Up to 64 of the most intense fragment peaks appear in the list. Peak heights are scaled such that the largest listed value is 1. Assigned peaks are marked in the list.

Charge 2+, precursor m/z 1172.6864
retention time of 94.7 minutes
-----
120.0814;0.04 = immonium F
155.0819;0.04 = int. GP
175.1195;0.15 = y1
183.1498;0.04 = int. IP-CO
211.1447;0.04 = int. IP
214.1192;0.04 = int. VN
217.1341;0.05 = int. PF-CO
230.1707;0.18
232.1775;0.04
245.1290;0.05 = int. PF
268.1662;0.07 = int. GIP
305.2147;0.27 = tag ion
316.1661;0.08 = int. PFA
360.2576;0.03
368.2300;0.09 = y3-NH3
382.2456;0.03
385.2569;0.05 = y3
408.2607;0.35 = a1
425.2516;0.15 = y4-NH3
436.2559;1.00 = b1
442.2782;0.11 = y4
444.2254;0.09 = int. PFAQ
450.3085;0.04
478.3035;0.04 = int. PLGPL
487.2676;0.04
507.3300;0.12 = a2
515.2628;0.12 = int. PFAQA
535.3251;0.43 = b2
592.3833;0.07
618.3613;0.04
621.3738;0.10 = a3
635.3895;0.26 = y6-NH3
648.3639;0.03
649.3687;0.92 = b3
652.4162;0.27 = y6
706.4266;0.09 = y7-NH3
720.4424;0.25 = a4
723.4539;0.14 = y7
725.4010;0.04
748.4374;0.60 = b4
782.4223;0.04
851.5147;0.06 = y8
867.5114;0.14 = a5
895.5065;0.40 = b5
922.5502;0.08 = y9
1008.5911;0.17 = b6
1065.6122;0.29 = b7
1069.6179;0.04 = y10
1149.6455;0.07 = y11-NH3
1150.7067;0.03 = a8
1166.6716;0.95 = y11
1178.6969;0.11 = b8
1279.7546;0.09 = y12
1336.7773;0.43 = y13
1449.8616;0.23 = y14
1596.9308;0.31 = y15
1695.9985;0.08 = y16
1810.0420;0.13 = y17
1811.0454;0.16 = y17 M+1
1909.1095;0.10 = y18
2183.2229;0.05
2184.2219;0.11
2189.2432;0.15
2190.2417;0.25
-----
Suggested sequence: [+304.2071]-MVNVFLGIPFAQAPLGPLR
Certainty: 99%
Theoretical neutral mass: 2343.3462 Da | Precursor mass error: +5.1 ppm | Backbone bonds with an ion: 16 of 18 | Precursor neutral mass: 2343.358 Da

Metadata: Species of origin: Mus musculus. The study examines how protein solubility changes in mouse liver with age, profiling soluble and insoluble (insolubilome) protein fractions. Liver tissue fractions from mice of different ages were TMT 18-plex labelled, pooled and fractionated, so each run holds all conditions. The sample: run type: fraction series; material: liver; fraction: 40. The protease used was trypsin. Instrument used: Orbitrap Exploris 480. Fragmentation used: HCD.